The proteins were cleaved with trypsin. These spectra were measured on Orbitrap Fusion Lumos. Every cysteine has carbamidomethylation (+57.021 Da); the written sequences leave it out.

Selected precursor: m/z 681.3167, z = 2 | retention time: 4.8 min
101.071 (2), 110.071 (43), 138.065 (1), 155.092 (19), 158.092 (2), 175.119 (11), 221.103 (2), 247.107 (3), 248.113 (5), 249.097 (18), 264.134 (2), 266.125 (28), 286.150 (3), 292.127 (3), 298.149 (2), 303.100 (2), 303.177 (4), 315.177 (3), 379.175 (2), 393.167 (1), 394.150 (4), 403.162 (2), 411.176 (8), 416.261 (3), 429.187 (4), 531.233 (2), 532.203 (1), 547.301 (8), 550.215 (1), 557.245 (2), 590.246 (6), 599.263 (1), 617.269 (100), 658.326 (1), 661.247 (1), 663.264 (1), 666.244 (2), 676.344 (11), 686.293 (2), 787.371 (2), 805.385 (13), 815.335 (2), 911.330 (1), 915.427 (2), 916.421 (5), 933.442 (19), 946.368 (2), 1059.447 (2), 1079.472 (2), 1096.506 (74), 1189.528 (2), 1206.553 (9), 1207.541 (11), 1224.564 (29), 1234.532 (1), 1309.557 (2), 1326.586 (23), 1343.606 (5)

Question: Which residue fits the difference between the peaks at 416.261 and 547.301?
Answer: The gap comes to 131.040. The residue that fits is methionine (M), residue mass 131.040.

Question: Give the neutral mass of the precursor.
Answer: M = (m/z − 1.00728) × 2 = 1360.619 Da.

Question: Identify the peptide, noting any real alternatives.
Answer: {"HQYQEEMIQR": "near certain, 99%"}

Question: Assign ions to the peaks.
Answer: 175.119 y1 | 303.177 y2 | 416.261 y3 | 547.301 y4 | 676.344 y5 | 805.385 y6 | 933.442 y7 | 1096.506 y8 | 1224.564 y9 | 266.125 b2 | 429.187 b3 | 557.245 b4 | 686.293 b5 | 815.335 b6 | 946.368 b7 | 1059.447 b8 | 158.092 y1-NH3 | 286.150 y2-NH3 | 658.326 y5-H2O | 787.371 y6-H2O | 915.427 y7-H2O | 916.421 y7-NH3 | 1079.472 y8-NH3 | 1206.553 y9-H2O | 1207.541 y9-NH3 | 248.113 b2-H2O | 249.097 b2-NH3 | 411.176 b3-H2O | 264.134 int(QY-CO) | 292.127 int(QY) | 550.215 int(YQEE) | 101.071 Imm-Q | 110.071 Imm-H

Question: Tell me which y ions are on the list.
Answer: y1, y2, y3, y4, y5, y6, y7, y8 and y9.

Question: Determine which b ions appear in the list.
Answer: b2, b3, b4, b5, b6, b7 and b8.